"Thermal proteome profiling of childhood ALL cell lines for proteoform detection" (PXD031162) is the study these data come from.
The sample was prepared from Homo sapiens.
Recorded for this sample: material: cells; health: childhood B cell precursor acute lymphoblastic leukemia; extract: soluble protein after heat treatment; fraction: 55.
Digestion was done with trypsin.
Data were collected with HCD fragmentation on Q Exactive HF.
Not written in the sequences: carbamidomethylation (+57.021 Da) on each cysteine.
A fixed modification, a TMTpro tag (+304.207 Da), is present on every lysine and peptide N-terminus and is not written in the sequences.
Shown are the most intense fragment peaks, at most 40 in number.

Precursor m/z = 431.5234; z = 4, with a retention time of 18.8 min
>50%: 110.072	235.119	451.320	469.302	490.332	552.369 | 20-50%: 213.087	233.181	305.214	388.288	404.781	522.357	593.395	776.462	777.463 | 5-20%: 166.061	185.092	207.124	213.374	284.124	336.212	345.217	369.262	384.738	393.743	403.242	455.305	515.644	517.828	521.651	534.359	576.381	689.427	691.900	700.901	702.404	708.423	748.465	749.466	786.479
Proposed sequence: KAEPHTK (firm)
Molecular formula: C59[13C]21H134N14[15N]6O20 | Calculated monoisotopic mass: 1722.0610 Da | Precursor error: +2.0 ppm | Bonds covered: 6 of 6 | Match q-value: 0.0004 | Protein's organism: Homo sapiens
Matched peaks: 451.320 [y_1], 552.369 [y_2], 689.427 [y_3], 345.217 [y_3++], 786.479 [y_4], 393.743 [y_4++], 369.262 [b_1++], 404.781 [b_2++], 469.302 [b_3++], 517.828 [b_4++], 534.359 [y_2-H2O], 336.212 [y_3-H2O++], 384.738 [y_4-H2O++], 207.124 [PH-CO internal], 235.119 [PH internal], 110.072 [imm H], 305.214 [whole tag]